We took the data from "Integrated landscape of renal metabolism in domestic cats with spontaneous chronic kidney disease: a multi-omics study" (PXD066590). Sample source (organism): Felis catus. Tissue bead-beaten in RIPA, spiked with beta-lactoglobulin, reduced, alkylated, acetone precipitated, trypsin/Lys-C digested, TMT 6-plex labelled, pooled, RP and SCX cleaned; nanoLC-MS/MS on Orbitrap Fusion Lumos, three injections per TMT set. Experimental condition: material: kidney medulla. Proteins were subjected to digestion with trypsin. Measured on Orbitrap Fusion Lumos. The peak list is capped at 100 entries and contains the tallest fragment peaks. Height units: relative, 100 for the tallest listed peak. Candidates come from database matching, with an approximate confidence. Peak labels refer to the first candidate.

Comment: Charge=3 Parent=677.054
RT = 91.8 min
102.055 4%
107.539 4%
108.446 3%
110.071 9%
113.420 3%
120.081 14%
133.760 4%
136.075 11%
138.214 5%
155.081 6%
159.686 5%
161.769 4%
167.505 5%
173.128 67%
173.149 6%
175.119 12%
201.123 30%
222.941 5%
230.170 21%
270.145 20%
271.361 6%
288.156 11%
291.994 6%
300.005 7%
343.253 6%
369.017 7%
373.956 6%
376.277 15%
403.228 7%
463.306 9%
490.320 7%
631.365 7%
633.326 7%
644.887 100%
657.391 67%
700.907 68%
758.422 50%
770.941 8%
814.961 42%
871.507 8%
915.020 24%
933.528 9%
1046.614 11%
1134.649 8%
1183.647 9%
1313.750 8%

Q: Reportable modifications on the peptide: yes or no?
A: Yes, specifically a TMT 6/10/11-plex tag on K15.

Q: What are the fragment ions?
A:
y1	175.119
y6	933.528
y7	1046.614
y10^2	657.391
y11^2	700.907
y12^2	758.422
y13^2	814.961
y14^2	871.507
y15^2	915.020
b2	201.123
b3	288.156
b12	1183.647
b3-H2O	270.145
a2	173.128
int(PG)	155.081
int(SGEK[TMT6plex])	631.365
Imm-E	102.055
intact tag	230.170

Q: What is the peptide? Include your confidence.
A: SISIIDSPGILSGEK[TMT6plex]QR, firm, 99%

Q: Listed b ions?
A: b2, b3 and b12.

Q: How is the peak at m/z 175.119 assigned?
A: m/z 175.119, ion y1, the last residue (R), charge 1+.

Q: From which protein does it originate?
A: EH domain containing 4 (EHD4, A0ABI7XMM9), residues 151 to 167.